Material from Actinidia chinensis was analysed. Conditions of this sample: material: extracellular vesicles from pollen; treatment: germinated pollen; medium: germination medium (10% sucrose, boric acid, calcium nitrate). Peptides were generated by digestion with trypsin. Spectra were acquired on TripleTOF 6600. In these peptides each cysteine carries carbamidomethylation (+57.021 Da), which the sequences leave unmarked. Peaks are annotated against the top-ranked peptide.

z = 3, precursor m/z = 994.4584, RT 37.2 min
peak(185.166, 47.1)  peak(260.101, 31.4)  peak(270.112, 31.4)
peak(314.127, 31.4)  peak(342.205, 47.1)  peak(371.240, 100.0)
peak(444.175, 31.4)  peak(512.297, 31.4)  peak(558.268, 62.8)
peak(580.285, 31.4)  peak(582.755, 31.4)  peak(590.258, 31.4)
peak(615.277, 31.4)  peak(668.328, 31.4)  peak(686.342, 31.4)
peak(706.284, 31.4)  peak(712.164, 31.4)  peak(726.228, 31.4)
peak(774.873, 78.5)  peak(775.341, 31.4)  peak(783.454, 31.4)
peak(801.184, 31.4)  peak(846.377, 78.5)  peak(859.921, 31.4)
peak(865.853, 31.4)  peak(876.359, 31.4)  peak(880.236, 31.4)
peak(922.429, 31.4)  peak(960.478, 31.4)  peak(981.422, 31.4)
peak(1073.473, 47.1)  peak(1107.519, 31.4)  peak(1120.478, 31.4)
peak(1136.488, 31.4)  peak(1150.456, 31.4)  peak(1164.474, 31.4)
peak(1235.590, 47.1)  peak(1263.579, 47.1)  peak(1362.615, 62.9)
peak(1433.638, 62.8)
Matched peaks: {"371.24": "y3", "686.34": "y6", "846.38": "y7", "1235.59": "y10", "859.92": "y15++", "342.21": "b3", "558.27": "b5", "1164.47": "b10", "1263.58": "b11", "1362.62": "b12", "1433.64": "b13", "668.33": "y6-H2O", "185.17": "a2", "1136.49": "a10", "706.28": "internal PGEYCV"}
Suggested sequence: VIETDPGEYCVVAPDTEIFCEGEPVR 90%
PTMs: only the fixed ones
Calculated mass: 2980.3470 Da
Precursor error: +2.1 ppm
Share of listed intensity explained: 47%
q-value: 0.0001
Species: Actinidia chinensis
Neutral mass: 2980.353 Da
Residues whose order the peaks leave open: V1-E3, T4-D5, P6-C10, P14-T16, E17-F19, E21-E23, P24-R26